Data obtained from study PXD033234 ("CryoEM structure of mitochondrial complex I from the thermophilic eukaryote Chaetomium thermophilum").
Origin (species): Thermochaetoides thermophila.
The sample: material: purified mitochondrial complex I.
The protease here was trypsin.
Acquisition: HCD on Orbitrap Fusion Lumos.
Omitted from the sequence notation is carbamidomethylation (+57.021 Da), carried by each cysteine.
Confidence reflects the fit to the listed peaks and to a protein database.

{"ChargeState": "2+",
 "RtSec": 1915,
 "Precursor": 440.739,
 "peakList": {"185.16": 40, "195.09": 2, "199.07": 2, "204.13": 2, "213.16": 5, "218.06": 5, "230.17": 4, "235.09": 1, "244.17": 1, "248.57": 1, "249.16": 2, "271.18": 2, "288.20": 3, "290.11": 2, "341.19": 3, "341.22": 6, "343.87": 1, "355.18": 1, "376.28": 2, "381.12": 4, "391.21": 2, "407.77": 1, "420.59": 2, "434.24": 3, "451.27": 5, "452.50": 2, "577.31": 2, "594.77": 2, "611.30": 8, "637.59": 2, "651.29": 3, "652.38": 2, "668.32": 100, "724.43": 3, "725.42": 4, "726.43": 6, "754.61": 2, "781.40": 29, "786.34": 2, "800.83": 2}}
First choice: VLGCYLR (99%)
Modified residues: only the fixed ones
Formula: C39H65N11O10S
Intensity explained: 77%
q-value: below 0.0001
Measured neutral mass: 879.463 Da
Annotation:
| m/z | ion |
|---|---|
| 288.20 | y2 +LR |
| 451.27 | y3 +Y |
| 611.30 | y4 +C |
| 668.32 | y5 +G |
| 781.40 | y6 +L |
| 391.21 | y6^2 |
| 213.16 | b2 +VL |
| 271.18 | y2-NH3 |
| 434.24 | y3-NH3 |
| 651.29 | y5-NH3 |
| 185.16 | a2 |
| 218.06 | int GC |
| 381.12 | int GCY |